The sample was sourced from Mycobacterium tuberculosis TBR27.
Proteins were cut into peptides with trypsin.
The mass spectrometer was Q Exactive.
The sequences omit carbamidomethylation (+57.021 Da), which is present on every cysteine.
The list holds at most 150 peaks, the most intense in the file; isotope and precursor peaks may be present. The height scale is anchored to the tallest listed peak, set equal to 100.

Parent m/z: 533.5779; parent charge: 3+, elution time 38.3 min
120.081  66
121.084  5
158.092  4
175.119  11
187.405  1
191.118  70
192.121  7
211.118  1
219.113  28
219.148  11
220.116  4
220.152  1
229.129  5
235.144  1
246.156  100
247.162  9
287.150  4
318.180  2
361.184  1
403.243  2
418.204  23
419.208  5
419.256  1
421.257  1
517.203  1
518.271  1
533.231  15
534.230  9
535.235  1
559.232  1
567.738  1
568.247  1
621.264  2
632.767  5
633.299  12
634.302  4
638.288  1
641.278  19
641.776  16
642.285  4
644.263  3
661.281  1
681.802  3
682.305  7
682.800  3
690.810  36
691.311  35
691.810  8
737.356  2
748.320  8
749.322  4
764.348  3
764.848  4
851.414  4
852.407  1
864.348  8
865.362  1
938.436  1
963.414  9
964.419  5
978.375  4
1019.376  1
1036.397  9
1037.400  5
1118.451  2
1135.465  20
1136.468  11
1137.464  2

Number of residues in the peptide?
Length: 14 residues.

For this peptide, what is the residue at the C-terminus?
R, that is, arginine.

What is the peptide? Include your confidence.
1) AFVFRDDSQDGDAR, 99%

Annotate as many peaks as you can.
175.119 = y1 +R; 246.156 = y2 +A; 361.184 = y3 +D; 418.204 = y4 +G; 661.281 = y6 +QD; 748.320 = y7 +S; 978.375 = y9 +DD; 567.738 = y10++ +R; 641.278 = y11++ +F; 690.810 = y12++ +V; 764.348 = y13++ +F; 219.113 = b2 +AF; 318.180 = b3 +V; 851.414 = b7; 938.436 = b8 +S; 158.092 = y1-NH3; 229.129 = y2-NH3; 644.263 = y6-NH3; 559.232 = y10-NH3++; 632.767 = y11-NH3++; 681.802 = y12-H2O++; 682.305 = y12-NH3++; 191.118 = a2; 403.243 = int(VFR); 419.208 = int(FRD); 518.271 = int(VFRD); 534.230 = int(FRDD); 120.081 = imm F; 121.084 = imm F isotope; 192.121 = a2 isotope; 220.116 = b2 isotope; 247.162 = y2 isotope; 535.235 = int(FRDD) isotope; 568.247 = y10++ isotope; 641.776 = y11++ isotope; 642.285 = y11++ 2nd isotope; 682.800 = y12-NH3++ isotope; 691.311 = y12++ isotope; 691.810 = y12++ 2nd isotope; 749.322 = y7 isotope; 764.848 = y13++ isotope; 852.407 = b7 isotope

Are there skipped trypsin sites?
n = 1; after R5.